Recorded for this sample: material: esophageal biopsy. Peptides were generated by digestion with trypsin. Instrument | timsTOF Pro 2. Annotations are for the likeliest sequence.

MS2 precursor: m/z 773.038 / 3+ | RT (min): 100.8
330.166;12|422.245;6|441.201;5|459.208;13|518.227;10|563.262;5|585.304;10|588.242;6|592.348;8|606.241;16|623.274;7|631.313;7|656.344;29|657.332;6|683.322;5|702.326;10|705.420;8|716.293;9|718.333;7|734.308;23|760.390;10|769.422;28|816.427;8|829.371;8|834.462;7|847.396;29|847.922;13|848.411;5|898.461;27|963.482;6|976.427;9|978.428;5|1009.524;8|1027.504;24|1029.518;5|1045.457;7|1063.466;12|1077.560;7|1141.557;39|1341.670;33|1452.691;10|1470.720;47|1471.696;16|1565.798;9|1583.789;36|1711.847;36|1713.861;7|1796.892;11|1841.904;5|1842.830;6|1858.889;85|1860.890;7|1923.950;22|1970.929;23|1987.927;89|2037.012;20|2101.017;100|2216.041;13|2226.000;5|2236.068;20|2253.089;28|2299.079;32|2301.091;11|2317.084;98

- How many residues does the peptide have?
  The peptide has 19 residues.

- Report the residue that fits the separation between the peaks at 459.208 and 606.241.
  That is a gap of 147.033, so it matches methionine (M) with oxidation (residue mass 147.035).

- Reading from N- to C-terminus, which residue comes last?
  Lysine (K).

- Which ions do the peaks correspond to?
  b3+ 330.17
y3+ 422.25
b4-H2O+ 441.20
b4+ 459.21
internal-LEM(ox)Q 518.23
y4+ 585.30
b5-H2O+ 588.24
y5-CH4SO+ 592.35
b5+ 606.24
y5+ 656.34
b6-H2O+ 716.29
b6+ 734.31
y6+ 769.42
b7-H2O+ 829.37
b7+ 847.40
y14-NH3++ 847.92
y7+ 898.46
b8+ 976.43
y8+ 1027.50
b9-H2O+ 1045.46
b9+ 1063.47
y9-CH4SO+ 1077.56
y9+ 1141.56
y11+ 1341.67
y12-H2O+ 1452.69
y12+ 1470.72
y13-H2O+ 1565.80
y13+ 1583.79
y14+ 1711.85
y15+ 1858.89
y16-NH3+ 1970.93
y16+ 1987.93
y17-CH4SO+ 2037.01
y17+ 2101.02
y18+ 2216.04
p+ 2317.08

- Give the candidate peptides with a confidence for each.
  TDLEM(ox)QIESLNEELAYM(ox)KK, probability 99%

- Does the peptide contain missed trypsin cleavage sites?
  Count: 1. Location: after K18.

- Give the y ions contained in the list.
  y3, y4, y5, y6, y7, y8, y9, y11, y12, y13, y14, y15, y16, y17 and y18.

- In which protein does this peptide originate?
  Keratin, type I cytoskeletal 12 (KRT12, Q99456), residues 247 to 265 (not unique: other genes encoding it, 1).